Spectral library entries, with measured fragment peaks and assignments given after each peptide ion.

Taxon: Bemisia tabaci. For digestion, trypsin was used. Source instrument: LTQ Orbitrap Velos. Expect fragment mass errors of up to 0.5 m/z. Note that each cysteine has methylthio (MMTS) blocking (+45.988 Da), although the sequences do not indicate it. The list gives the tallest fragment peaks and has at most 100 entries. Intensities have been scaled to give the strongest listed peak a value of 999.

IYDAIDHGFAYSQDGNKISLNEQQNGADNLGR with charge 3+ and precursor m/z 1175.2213
- 413.6|141
- 459.4|274
- 702.5|160
- 816.4|271
- 828.3|285 b7
- 927.5|173
- 928.5|148
- 944.4|304 y9
- 956.1|280
- 964.6|992 y18++
- 965.5|180
- 977.7|239
- 983.6|154
- 991.5|161
- 996.4|240
- 1004.5|279
- 1005.3|143
- 1005.9|174
- 1032.4|261 b9
- 1033.4|132 b9 13C
- 1039.3|305
- 1045.2|247
- 1055.5|227
- 1070.7|128
- 1072.4|267 y10
- 1074.3|141
- 1077.5|282
- 1078.6|136
- 1083.5|277
- 1103.4|321 b10
- 1104.6|301 b20++
- 1112.4|165
- 1114.7|132
- 1120.9|240
- 1125.3|621
- 1129.7|287 y21++
- 1132.6|124
- 1134.9|171
- 1137.8|388 y31+++
- 1143.0|184
- 1146.0|131
- 1152.4|122
- 1157.4|200
- 1158.4|175
- 1160.6|152
- 1162.2|220 b21++
- 1163.1|155
- 1163.9|522
- 1193.7|185
- 1201.5|290 y11
- 1202.5|154 y11 13C
- 1211.5|175
- 1246.7|262 y23++
- 1247.6|138
- 1266.4|470 b11
- 1267.4|168 b11 13C
- 1289.8|325
- 1315.4|438 y12
- 1316.5|307 y12 13C
- 1320.5|151 y24++
- 1321.4|131
- 1331.2|191
- 1340.0|183
- 1340.8|151
- 1348.8|751 y25++
- 1349.5|250
- 1350.3|149
- 1354.7|235 b24++
- 1372.6|182
- 1391.1|192
- 1408.6|209
- 1409.5|198
- 1411.5|167 b25++ or y13-NH3
- 1412.2|149
- 1417.3|911 y26++
- 1418.0|579
- 1425.4|180
- 1466.4|254
- 1467.1|121
- 1474.8|503 y27++
- 1475.6|202 b27++
- 1481.7|131 b13
- 1482.5|133 b13 13C
- 1498.9|177
- 1515.5|999 y14
- 1516.6|450 y14 13C
- 1517.6|298
- 1524.8|173
- 1533.4|496 b28++
- 1534.3|282
- 1567.7|136
- 1596.5|843 b14
- 1597.6|555 b14 13C
- 1598.4|308
- 1615.5|196
- 1624.4|163 y30++
- 1626.9|172
- 1628.7|184 y15
- 1629.7|196 y15 13C
- 1768.6|171
ID confidence: secure